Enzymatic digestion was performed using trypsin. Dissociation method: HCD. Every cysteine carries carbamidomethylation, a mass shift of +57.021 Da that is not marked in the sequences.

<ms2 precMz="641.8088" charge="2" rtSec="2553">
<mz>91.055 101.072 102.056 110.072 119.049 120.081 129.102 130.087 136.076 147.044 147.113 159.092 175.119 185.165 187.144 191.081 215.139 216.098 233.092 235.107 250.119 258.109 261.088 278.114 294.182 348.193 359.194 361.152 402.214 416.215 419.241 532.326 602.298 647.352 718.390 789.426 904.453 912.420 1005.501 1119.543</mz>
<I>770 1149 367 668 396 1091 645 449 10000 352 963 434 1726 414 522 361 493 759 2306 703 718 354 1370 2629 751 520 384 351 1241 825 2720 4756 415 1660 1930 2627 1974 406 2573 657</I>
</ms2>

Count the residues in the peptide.
It has 11 residues.

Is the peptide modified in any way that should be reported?
No modification to report.

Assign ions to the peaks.
175.119 y1; 419.241 y3; 532.326 y4; 647.352 y5; 718.390 y6; 789.426 y7; 904.453 y8; 1005.501 y9; 1119.543 y10; 278.114 b2; 402.214 y3-NH3; 261.088 b2-NH3; 361.152 b3-H2O; 250.119 a2; 216.098 internal NT; 258.109 internal DAA; 120.081 Imm-F; 136.076 Imm-Y

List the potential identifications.
* YNTDAADLPFR: 99%

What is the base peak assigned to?
The ion Imm-Y accounts for m/z 136.076: the immonium ion of tyrosine.

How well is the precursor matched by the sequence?
That is an error of +3.2 ppm, since the calculated m/z is 641.8068.

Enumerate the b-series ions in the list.
b2.

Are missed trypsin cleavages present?
No.